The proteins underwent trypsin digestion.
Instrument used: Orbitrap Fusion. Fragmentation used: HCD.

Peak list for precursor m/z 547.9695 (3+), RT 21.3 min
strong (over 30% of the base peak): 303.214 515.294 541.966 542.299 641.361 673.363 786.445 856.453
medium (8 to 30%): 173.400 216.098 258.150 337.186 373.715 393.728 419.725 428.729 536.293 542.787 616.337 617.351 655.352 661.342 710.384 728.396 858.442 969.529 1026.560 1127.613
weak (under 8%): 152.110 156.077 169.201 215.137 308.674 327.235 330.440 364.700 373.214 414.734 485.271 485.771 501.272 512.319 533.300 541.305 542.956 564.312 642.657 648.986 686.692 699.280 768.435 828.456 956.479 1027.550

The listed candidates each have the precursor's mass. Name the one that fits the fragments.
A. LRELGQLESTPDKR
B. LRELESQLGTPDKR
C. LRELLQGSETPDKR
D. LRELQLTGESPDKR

B fits best. Matches (b and y ions) = 10 for A, 22 for B, 10 for C and 7 for D.

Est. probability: 99%
Explained peaks: 152.110: y(2)^2; 216.098: SQ internal; 258.150: y(4)^2; 303.214: y(2); 308.674: y(5)^2; 337.186: y(6)^2; 364.700: b(6)^2; 393.728: y(7)^2; 419.725: b(7)-H2O^2; 428.729: b(7)^2; 485.271: b(8)^2; 485.771: b(8)^2 isotope; 501.272: y(9)^2; 512.319: b(4); 515.294: y(4); 541.966: prec-H2O^3; 542.299: prec-NH3^3; 564.312: b(10)^2; 616.337: y(5); 641.361: b(5); 655.352: y(6)-H2O; 661.342: b(12)-H2O^2; 673.363: y(6); 710.384: b(6)-H2O; 728.396: b(6); 768.435: y(7)-H2O; 786.445: y(7); 828.456: a(7); 856.453: b(7); 969.529: b(8); 1026.560: b(9); 1127.613: b(10)